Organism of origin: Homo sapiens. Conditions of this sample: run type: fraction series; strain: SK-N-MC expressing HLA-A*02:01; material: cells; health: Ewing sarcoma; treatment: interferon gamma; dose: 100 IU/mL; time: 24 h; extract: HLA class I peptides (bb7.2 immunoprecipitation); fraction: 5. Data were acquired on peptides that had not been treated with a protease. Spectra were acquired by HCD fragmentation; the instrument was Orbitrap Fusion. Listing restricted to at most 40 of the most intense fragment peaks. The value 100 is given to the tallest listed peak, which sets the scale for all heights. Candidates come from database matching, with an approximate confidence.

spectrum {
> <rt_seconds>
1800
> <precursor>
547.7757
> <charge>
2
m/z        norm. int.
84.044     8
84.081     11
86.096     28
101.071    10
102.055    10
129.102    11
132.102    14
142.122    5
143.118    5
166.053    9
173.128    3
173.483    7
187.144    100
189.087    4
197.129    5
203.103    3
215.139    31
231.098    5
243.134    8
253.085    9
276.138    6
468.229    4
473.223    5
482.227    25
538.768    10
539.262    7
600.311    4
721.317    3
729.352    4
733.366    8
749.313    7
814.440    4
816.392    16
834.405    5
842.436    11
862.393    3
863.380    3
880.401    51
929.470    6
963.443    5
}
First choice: TIM[Oxidation]KENTEL
Est. probability: 0.99
Elemental formula: C45H79N11O18S
Monoisotopic mass: 1093.5325 Da
Matched intensity: 78%
Source protein: Transport and Golgi organization protein 1 homolog (MIA3, Q5JRA6)
Location: 1222-1230
Protein's organism: Homo sapiens
Order not fixed by the main ion series: T1-I2, M3-N6
Interpreted peaks:
ion	m/z
y1	132.10
y7	880.40
b2	215.14
b6	733.37
b7	834.41
b8	963.44
b8++	482.23
y2-H2O	243.13
y7-H2O	862.39
y7-NH3	863.38
b2-H2O	197.13
b7-H2O	816.39
b8-H2O++	473.22
a2	187.14
prec-H2O++	538.77
prec-NH3++	539.26
int. TE-CO	203.10
int. TE	231.10
int. M[Oxidation]K	276.14
imm E-H2O	84.04
imm K-NH3	84.08
imm L/I	86.10
imm E	102.06
Likely co-fragmented peptide: TLNDREISM[Oxidation]/2 at m/z 547.76, with y1 166.05, y2 253.09, b5 600.31, b6 729.35, b7 842.44, b8 929.47